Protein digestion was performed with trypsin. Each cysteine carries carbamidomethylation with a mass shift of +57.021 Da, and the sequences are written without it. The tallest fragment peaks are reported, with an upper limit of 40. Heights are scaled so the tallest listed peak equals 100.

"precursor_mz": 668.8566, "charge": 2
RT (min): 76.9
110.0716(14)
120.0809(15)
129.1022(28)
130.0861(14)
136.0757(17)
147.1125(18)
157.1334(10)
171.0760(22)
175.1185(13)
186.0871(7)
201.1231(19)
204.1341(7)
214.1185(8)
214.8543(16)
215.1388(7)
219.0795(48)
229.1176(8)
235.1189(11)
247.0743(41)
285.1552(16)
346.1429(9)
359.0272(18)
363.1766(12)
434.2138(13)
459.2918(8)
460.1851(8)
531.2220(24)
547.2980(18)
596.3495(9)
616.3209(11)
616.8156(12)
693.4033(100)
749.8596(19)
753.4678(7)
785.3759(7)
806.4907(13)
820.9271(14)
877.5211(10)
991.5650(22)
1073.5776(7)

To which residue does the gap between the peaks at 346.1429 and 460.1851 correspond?
Taking the difference yields 114.0422, in agreement with asparagine (N), residue mass 114.0429.

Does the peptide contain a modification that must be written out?
The answer is no.

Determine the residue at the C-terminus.
Lysine (K).

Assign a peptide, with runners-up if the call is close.
DMVNAIPHQAIK, probability 0.99

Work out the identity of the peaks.
693.4033 [y(6)], 219.0795 [a(2)], 247.0743 [b(2)], 129.1022 [y(1)-H2O], 531.2220 [b(5)], 991.5650 [y(9)], 547.2980 [PHQAI internal], 147.1125 [y(1)], 285.1552 [VNA internal], 110.0716 [imm. H], 130.0861 [y(1)-NH3], 434.2138 [PHQA internal], 806.4907 [y(7)], 363.1766 [PHQ internal], 235.1189 [PH internal], 877.5211 [y(8)], 346.1429 [b(3)], 596.3495 [y(5)], 460.1851 [b(4)], 459.2918 [y(4)], 214.1185 [VN internal], 186.0871 [NA internal]

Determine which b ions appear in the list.
b2, b3, b4 and b5.

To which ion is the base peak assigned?
m/z 693.4033 corresponds to y(6), i.e. the last 6 residues (PHQAIK), charge 1+.

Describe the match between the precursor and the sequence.
The error is +1.3 ppm, given a calculated m/z of 668.8557.

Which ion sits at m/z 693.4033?
The peak at m/z 693.4033 is the ion y(6), which here means the last 6 residues (PHQAIK), charge 1+.